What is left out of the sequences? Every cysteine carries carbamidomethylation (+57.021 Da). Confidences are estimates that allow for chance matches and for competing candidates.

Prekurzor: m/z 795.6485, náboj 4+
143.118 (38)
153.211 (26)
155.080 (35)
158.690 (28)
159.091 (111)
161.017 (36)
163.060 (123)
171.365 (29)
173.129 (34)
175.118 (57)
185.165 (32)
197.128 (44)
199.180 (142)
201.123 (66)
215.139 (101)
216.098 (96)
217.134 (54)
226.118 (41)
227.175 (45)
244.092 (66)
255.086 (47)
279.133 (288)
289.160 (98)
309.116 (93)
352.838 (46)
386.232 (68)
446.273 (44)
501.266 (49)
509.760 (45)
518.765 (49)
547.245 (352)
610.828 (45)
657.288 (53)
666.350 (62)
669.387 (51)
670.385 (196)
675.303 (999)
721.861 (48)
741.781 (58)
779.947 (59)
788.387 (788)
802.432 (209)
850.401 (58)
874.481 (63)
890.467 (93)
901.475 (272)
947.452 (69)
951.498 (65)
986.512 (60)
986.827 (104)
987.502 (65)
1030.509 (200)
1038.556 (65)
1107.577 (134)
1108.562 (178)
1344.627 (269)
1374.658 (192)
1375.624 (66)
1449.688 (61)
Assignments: immonium K(ac) = 143.118, y1 = 175.118, internal LT-H2O = 197.128, internal LL-CO = 199.180, internal LT = 215.139, internal SQ = 216.098, internal LL = 227.175, internal QD = 244.092, y2 = 289.160, b9-H2O++ = 509.760, b9++ = 518.765, y4 = 547.245, b11++ = 610.828, y5-H2O = 657.288, b12-H2O++ = 666.350, b6-H2O = 669.387, b6-NH3 = 670.385, y5 = 675.303, y6 = 788.387, b7 = 802.432, y7 = 901.475, y8 = 1030.509, b10 = 1107.577, y11 = 1374.658
Leading candidate: SSKLTK(ac)DFSALESQLQDTQELLQEENR (less likely); else (ac)-SSKLTKDFSALESQLQDTQELLQEENR (less likely); else SSK(ac)LTKDFSALESQLQDTQELLQEENR (less likely)

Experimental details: Source organism: Homo sapiens. The sample: material: kidney glomeruli (laser-microdissected, FFPE biopsy); clinical group: membranous nephropathy. The digest was prepared with trypsin. Source instrument: Q Exactive.